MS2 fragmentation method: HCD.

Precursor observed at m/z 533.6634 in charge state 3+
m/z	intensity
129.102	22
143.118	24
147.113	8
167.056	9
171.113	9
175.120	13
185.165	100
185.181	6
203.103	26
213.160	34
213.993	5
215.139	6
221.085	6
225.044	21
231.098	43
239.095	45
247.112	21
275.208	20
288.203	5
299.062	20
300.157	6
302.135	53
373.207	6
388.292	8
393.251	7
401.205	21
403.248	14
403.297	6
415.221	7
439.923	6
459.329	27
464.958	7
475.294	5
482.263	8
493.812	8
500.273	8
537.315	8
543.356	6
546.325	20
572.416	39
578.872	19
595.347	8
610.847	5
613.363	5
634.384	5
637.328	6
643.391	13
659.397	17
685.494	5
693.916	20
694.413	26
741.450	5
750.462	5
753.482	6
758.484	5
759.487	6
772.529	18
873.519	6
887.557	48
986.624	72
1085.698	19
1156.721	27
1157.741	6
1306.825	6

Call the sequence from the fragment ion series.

The precursor ion at m/z 533.6634 carries charge 3+, so its neutral mass is 1597.968 Da.

y-ion ladder, read starting at the C-terminus, from H2O plus a proton (19.018):
y1 147.113: +128.095 = K
y2 275.208: +128.095 = K
y3 388.292: +113.084 = L/I
y4 459.329: +71.037 = A
y5 572.416: +113.087 = L/I
y6 685.494: +113.078 = L/I
y7 772.529: +87.035 = S
y8 887.557: +115.028 = D
y9 986.624: +99.067 = V
y10 1085.698: +99.074 = V
y11 1156.721: +71.023 = A
Last y ion to MH+: 442.25 = an unread stretch

b ladder, read from the N-terminal end, beginning with a proton (1.007):
b2 213.160: +212.153 = maybe L/I + V; order not shown
b ion 613.363: +400.203 = an unread stretch

Joining the ladders at b 213.160 and y 1156.721: 230.10 = maybe E + T, or M + V; order not shown

Reading, N- to C-terminus: {212.153}{230.10}AVVDSLLALKK (unresolved stretches are given as masses). Mass does not tell L from I, so L stands for either.

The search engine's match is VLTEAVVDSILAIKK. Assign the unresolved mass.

212.153: VL, 212.152 by calculation
230.10: TE, 230.090 by calculation
Whole peptide: calculated 1597.965 Da, measured 1597.968.

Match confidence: near certain
Marked peaks: y1 = 147.113 | y2 = 275.208 | y3 = 388.292 | y4 = 459.329 | y5 = 572.416 | y6 = 685.494 | y7 = 772.529 | y8 = 887.557 | y9 = 986.624 | y9++ = 493.812 | y10 = 1085.698 | y10++ = 543.356 | y11 = 1156.721 | y11++ = 578.872 | y12++ = 643.391 | y13++ = 693.916 | y14++ = 750.462 | b2 = 213.160 | b6 = 613.363 | y1-H2O = 129.102 | y12-H2O++ = 634.384 | y14-H2O++ = 741.450 | b6-H2O = 595.347 | b7-H2O = 694.413 | a2 = 185.165 | AV-CO internal = 143.118 | AV internal = 171.113 | TE-CO internal = 203.103 | LT internal = 215.139 | TE internal = 231.098 | EAV internal = 300.157 | TEA internal = 302.135 | TEAV internal = 401.205 | LTEA internal = 415.221